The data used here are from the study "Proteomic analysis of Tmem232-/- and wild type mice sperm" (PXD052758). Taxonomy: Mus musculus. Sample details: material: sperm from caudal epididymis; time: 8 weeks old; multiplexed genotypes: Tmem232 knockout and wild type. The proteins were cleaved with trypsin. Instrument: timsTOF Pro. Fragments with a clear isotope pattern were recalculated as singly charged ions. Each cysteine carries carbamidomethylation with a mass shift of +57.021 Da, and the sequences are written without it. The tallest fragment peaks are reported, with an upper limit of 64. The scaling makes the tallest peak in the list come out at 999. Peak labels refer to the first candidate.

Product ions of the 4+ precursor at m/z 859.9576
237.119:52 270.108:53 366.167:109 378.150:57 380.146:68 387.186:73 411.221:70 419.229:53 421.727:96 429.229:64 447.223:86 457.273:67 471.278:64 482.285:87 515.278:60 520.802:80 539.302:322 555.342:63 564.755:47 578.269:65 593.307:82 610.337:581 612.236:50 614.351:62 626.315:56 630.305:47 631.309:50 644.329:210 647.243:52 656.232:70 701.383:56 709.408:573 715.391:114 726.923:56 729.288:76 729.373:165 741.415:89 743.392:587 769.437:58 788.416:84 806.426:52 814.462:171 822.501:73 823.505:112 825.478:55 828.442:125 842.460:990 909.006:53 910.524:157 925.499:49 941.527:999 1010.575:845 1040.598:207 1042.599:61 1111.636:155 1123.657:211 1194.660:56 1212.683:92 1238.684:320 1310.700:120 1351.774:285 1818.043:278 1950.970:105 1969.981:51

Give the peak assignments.
y4 at 482.29 | y5 at 539.30 | y6 at 610.34 | y7 at 709.41 | y8 at 822.50 | y10 at 1010.58 | y11 at 1123.66 | y12 at 1238.68 | y13 at 1351.77 | b4 at 387.19 | b5 at 515.28 | b6 at 644.33 | b7 at 743.39 | b8 at 842.46 | b9 at 941.53 | b10 at 1040.60 | b10++ at 520.80 | b11 at 1111.64 | b12 at 1212.68 | y6-NH3 at 593.31 | b6-H2O at 626.32 | b12-H2O at 1194.66 | a8 at 814.46 | internal TYT at 366.17 | internal TDY at 380.15

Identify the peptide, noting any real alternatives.
ISGEKEVVVVATDYMTYTVIDITSLVAGAVHR - 0.99

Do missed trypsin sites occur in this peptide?
Missed cleavage count: 1; located after K5.